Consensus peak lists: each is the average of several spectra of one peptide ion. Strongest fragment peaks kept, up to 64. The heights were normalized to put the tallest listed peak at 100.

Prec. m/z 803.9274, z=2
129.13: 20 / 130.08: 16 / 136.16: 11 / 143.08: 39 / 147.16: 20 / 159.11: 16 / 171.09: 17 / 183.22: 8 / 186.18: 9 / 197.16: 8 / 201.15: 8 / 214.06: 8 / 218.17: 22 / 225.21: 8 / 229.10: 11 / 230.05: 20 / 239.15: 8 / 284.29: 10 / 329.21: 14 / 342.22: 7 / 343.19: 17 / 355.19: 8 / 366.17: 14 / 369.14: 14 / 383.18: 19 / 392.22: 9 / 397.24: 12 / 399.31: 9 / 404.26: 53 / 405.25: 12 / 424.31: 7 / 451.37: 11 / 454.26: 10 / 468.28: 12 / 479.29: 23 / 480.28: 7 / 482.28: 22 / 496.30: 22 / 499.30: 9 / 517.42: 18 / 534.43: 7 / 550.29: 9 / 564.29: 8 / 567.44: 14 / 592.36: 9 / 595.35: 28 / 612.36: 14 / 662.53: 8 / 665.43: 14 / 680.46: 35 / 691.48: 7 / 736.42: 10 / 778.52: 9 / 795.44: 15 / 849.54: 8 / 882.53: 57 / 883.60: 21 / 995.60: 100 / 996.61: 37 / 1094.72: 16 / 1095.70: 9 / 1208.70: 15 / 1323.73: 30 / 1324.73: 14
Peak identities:
y1-H2O+: 129.13
imm Y: 136.16
a2+: 143.08
y1+: 147.16
imm W: 159.11
b2+: 171.09
y2-NH3+: 201.15
y2+: 218.17
b3+: 284.29
b4+: 399.31
y3+: 404.26
y3+ iso1: 405.25
b5-NH3+: 496.30
y4-H2O+: 499.30
y4+: 517.42
b6-NH3+: 595.35
b6+: 612.36
y5+: 680.46
y6-NH3+: 778.52
y7+: 882.53
y7+ iso1: 883.60
y8+: 995.60
y8+ iso1: 996.61
y9+: 1094.72
y9+ iso1: 1095.70
y10+: 1208.70
y11+: 1323.73
y11+ iso1: 1324.73
Candidate peptides:
  GLIDNVLSDYLWAK | confident, 99%
Elemental formula: C75H115N17O22; Calculated mass: 1605.8403 Da; Matched intensity: 62%; Bond coverage: 11 of 13

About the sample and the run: Taxonomy: Zea mays. MS2 fragmentation method: HCD. Expect fragment mass errors of up to 0.5 m/z.